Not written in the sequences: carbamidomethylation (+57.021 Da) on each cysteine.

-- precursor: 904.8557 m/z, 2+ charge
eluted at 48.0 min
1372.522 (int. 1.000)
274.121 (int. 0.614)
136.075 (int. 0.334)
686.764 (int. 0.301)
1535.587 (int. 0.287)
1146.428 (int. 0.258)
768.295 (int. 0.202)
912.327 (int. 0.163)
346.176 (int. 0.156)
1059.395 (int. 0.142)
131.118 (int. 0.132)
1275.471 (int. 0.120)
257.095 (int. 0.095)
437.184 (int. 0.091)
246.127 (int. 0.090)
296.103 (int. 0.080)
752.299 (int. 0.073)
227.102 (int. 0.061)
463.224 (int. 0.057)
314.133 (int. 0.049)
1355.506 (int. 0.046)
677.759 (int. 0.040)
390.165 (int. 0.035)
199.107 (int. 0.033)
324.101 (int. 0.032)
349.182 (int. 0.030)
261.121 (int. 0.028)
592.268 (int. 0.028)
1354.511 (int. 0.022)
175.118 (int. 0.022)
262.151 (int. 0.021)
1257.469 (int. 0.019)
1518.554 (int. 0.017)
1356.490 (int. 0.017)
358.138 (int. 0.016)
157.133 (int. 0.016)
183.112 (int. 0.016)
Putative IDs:
- ICYPESFCCENSSR - firm, 99%
Modified residues: only the fixed ones | Chemical formula: C73H109N21O27S3 | Calculated monoisotopic mass: 1807.6964 Da | Precursor mass error: +0.3 ppm | Intensity explained: 91% | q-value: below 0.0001 | From protein: Bleomycin hydrolase (100117484, A0A7M7H9Q7) | Measured neutral mass: 1807.697 Da
Peak assignments:
1372.522  y_11
274.121  b_2
136.075  immonium Y
686.764  y_11²⁺
1535.587  y_12
1146.428  y_9
768.295  y_12²⁺
912.327  y_7
1059.395  y_8
1275.471  y_10
437.184  b_3
246.127  a_2
296.103  internal CY-CO
752.299  y_6
227.102  internal PE
463.224  y_4
314.133  internal PES
1355.506  y_11-NH3
677.759  y_11-H2O²⁺
390.165  internal YPE
199.107  internal PE-CO
324.101  internal CY
349.182  y_3
261.121  internal YP
592.268  y_5
1354.511  y_11-H2O
175.118  y_1
262.151  y_2
1257.469  y_10-H2O
1518.554  y_12-NH3

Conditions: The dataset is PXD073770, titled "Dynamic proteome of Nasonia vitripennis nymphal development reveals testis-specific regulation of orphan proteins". The analysed material came from Nasonia vitripennis. Digestion enzyme: trypsin. Mass spectrometer: Q Exactive HF.